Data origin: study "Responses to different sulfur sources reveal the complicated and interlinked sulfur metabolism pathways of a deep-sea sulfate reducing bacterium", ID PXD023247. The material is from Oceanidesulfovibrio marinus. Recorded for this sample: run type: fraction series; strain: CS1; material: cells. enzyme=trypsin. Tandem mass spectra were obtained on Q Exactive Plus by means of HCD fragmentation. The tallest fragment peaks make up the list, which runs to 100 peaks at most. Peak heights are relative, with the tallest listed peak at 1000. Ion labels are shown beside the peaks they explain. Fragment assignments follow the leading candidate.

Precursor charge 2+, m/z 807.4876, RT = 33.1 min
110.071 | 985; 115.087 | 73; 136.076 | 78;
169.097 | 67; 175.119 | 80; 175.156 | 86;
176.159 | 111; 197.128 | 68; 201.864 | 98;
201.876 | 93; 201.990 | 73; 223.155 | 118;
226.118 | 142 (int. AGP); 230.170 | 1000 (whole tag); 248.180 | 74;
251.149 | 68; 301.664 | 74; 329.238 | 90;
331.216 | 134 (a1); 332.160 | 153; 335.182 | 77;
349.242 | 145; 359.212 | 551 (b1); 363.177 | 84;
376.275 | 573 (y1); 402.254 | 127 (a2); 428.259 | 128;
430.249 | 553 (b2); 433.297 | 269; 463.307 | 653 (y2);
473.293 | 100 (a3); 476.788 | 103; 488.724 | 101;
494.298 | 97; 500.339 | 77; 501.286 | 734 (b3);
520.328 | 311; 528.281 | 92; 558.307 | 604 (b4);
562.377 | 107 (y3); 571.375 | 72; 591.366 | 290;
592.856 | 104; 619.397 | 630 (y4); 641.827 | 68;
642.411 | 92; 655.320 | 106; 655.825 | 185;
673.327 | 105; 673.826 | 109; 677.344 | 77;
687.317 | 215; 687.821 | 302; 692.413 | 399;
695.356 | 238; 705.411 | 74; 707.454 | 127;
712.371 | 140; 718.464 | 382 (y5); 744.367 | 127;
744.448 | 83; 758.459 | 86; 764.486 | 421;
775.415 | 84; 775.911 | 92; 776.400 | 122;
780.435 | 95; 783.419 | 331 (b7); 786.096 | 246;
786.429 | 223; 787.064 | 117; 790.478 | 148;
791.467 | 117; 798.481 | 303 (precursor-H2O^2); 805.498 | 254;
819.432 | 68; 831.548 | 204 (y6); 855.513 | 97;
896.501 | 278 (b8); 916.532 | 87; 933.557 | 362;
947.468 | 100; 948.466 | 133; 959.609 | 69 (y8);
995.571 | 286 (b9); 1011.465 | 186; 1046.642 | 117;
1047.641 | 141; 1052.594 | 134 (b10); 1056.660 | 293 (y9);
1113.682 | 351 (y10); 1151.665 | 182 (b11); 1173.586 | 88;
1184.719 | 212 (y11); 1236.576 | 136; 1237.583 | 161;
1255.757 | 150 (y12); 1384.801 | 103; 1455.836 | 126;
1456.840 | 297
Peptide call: [TMT6plex]-EAAGPGAIVGVSK[TMT6plex]
Confidence in the match: 99%
PTMs: a TMT 6/10/11-plex tag on the N-terminus and a TMT 6/10/11-plex tag on K13
Elemental formula: C66[13C]8H126N16[15N]2O21
Calculated mass: 1612.9554 Da
Precursor error: +3.2 ppm
Bond coverage: 11 of 12
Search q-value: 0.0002
Measured neutral mass: 1612.961 Da
Residues the ladder does not order: G6-A7
Likely co-fragmented peptide: [TMT6plex]-FAM[Oxidation]ASEEPQHIQLTASGK[TMT6plex] (3+, m/z 807.10): y2 (433.297), y3 (520.328), y4 (591.366), y5 (692.413), y6 (805.498), y7 (933.557), b7 (1011.465), y8 (1046.642), b9 (1236.576)